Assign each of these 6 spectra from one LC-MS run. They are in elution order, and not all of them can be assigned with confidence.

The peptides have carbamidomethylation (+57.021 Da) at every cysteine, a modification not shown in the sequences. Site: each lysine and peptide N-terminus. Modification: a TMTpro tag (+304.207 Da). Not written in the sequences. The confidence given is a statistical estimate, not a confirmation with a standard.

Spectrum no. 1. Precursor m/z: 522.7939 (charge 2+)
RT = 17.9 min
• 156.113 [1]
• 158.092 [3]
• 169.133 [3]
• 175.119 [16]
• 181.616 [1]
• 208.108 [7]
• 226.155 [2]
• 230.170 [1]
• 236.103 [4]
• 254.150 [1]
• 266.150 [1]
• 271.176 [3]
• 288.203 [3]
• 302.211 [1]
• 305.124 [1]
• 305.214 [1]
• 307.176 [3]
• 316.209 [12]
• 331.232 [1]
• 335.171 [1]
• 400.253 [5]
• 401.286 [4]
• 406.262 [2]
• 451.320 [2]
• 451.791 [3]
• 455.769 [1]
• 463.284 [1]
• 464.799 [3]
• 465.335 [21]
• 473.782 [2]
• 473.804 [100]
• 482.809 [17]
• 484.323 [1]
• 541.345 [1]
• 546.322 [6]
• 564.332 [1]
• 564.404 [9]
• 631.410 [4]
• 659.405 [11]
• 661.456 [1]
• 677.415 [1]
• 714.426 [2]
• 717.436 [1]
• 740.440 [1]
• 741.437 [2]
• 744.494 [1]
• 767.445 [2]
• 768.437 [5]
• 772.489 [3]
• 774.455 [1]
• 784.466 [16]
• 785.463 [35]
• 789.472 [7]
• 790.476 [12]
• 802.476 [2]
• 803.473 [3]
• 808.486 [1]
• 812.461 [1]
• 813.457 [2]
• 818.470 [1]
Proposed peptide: no peptide assigned
Neutral mass: 1043.573 Da

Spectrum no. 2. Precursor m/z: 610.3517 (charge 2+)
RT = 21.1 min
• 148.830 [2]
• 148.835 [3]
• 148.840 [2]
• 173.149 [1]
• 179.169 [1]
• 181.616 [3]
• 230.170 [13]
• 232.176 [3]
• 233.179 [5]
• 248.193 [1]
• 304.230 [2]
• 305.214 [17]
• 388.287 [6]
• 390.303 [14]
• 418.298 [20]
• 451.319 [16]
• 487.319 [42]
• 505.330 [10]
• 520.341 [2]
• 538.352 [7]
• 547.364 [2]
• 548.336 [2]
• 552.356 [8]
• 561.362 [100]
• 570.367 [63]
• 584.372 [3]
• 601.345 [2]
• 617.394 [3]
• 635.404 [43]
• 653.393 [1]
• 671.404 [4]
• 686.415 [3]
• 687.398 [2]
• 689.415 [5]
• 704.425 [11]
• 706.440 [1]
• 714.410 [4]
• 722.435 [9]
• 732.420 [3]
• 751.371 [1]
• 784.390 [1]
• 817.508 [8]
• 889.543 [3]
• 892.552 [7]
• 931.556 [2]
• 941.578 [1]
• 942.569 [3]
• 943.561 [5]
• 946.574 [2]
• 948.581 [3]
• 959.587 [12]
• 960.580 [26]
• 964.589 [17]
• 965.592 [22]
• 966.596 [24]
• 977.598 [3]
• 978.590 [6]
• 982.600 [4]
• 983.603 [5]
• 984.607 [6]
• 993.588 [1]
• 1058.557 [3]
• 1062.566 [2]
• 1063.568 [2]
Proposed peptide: not identified
Neutral mass: 1218.689 Da

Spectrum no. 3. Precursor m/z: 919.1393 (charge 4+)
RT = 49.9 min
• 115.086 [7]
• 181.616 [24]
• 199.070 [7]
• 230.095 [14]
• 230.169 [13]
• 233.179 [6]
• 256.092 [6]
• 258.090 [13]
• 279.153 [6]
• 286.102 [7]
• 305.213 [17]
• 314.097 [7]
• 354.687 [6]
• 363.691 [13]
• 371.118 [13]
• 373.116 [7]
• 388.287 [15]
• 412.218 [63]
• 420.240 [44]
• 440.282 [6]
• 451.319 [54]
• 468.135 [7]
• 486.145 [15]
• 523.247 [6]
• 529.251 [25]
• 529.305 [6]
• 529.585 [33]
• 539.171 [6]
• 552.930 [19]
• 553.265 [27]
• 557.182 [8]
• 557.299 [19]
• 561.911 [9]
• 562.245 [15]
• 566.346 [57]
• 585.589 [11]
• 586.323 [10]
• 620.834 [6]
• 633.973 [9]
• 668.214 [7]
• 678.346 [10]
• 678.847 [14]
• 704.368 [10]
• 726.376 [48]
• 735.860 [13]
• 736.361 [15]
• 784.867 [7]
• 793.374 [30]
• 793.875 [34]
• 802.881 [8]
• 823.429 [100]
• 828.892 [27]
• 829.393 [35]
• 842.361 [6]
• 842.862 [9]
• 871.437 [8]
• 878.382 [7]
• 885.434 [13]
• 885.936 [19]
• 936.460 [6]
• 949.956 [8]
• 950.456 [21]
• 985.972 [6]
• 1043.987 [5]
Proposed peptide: no confident match
Neutral mass: 3672.528 Da

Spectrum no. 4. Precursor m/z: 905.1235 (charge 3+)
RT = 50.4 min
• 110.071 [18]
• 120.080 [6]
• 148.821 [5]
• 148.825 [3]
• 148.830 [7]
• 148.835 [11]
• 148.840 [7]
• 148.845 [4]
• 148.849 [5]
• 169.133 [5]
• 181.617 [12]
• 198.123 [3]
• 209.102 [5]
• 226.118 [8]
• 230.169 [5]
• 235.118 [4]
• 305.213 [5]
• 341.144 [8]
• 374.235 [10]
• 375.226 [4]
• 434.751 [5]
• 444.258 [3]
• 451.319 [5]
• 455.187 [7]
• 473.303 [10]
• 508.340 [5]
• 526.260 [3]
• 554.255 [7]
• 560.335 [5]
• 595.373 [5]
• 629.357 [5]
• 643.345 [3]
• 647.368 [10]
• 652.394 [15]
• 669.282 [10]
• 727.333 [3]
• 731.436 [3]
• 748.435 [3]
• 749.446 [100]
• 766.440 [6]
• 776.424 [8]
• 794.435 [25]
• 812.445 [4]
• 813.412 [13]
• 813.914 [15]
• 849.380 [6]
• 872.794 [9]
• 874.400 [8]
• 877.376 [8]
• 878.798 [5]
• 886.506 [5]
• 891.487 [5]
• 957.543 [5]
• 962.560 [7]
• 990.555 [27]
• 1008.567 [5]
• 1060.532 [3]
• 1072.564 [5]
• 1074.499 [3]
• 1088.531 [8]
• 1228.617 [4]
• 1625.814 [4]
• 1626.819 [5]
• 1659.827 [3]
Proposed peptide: unassigned
Neutral mass: 2712.349 Da

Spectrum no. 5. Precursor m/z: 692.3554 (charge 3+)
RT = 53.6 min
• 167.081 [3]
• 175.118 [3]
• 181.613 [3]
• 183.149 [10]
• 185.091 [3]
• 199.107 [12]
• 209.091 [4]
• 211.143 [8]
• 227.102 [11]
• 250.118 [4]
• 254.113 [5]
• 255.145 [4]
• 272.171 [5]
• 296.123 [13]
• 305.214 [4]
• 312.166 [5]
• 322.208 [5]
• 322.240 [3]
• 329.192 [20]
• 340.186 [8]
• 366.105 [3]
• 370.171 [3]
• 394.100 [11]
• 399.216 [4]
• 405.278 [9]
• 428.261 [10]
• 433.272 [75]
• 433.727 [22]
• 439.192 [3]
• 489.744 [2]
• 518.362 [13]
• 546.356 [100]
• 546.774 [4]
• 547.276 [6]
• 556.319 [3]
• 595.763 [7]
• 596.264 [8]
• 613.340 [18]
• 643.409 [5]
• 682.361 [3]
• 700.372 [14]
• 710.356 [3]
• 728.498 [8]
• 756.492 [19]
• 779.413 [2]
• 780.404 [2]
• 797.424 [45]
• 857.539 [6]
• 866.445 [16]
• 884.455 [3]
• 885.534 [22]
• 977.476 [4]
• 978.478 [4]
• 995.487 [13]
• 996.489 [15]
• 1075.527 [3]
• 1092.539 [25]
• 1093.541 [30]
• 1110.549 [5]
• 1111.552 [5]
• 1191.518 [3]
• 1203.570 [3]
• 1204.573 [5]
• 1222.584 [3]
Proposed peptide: QCSRQEVLAHYSHR (35%)
Neutral mass: 2074.044 Da
Fragment annotation: b1+ (433.272), b6+ (1093.541), a1+ (405.278), b6++ (547.276), y9+ (1111.552), y3+ (399.216), whole tag (305.214), y10-NH3+ (1222.584), y1+ (175.118), b6-H2O+ (1075.527)

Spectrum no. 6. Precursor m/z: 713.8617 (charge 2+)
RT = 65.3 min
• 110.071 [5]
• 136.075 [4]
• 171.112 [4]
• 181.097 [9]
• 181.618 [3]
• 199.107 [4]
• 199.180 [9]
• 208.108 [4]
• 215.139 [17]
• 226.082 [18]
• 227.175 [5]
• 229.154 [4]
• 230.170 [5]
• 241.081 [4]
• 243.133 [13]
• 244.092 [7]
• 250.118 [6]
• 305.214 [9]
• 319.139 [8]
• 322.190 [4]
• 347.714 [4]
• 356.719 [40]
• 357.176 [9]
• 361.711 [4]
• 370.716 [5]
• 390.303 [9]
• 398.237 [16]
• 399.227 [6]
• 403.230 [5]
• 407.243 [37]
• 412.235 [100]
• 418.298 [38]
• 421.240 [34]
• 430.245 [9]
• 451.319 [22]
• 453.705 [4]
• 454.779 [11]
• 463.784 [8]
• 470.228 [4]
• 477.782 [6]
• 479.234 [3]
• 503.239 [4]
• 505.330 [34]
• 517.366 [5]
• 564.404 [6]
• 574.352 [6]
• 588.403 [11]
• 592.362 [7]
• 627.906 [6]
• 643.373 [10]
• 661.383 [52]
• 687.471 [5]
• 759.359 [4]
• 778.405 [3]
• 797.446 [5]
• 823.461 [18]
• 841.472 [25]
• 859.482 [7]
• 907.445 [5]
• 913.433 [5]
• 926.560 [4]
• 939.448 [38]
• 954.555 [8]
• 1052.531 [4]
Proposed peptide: none found
Neutral mass: 1425.709 Da

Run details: Source organism: Homo sapiens. The study asks how inhibition of Aurora kinase B with barasertib changes protein phosphorylation in wild-type and Cdh1 mutant RPE1 cells. Conditions were multiplexed with TMT16 labelling, and phosphopeptides were enriched and analysed; both runs hold the pooled labelled mix. enzyme=trypsin. The fragmentation method was HCD, and the measurements were made on Orbitrap Eclipse.